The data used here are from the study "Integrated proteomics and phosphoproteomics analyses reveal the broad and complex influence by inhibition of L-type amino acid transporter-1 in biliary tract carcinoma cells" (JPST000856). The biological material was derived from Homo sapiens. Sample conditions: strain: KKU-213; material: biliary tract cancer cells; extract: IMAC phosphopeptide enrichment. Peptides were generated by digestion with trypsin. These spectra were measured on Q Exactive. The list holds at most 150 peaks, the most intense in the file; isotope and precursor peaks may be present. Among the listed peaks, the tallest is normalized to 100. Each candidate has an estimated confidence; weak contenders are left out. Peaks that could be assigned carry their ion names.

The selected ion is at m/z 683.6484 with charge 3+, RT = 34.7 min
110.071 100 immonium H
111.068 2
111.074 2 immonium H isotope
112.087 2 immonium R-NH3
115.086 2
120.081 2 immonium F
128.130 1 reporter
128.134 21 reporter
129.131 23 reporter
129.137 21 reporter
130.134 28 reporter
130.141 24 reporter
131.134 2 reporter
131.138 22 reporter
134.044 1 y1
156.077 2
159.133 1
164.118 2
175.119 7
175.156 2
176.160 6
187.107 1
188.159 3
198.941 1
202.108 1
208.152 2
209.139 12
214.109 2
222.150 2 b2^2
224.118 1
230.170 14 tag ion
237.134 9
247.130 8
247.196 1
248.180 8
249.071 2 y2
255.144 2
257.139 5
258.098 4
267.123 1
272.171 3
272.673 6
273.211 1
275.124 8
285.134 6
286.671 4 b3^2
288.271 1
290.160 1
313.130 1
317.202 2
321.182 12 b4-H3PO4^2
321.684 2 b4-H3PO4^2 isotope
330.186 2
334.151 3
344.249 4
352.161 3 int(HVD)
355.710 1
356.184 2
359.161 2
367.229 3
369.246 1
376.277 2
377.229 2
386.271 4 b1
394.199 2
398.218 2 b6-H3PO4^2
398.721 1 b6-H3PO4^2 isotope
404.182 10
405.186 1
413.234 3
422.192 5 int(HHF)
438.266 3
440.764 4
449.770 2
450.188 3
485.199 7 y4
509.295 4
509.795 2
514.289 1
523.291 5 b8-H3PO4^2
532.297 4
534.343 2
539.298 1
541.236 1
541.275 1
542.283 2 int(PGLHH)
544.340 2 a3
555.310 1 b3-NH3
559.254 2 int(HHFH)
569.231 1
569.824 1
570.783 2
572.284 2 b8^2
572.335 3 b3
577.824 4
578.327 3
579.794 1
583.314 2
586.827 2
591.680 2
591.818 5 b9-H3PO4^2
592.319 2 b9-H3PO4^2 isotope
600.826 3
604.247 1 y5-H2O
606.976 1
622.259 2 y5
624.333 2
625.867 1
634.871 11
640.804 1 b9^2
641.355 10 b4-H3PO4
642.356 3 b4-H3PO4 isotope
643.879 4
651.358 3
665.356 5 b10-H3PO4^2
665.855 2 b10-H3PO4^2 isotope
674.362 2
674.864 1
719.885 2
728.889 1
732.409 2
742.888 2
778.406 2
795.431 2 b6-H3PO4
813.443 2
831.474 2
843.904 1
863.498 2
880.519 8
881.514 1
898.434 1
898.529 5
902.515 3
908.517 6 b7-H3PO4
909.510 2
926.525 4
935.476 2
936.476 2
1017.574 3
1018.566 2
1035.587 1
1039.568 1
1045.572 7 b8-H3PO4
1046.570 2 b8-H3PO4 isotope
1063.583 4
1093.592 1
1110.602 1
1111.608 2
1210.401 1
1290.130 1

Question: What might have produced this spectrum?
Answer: (tmt)-RGES(ph)PGLHHFHHVDD
Posterior probability: 99%

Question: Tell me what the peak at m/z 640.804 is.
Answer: For m/z 640.804, the assignment is b9^2: the first 9 residues (RGESPGLHH), charge 2+.

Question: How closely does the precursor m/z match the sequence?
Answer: Compared with the calculated m/z (683.6478), the error amounts to +0.8 ppm.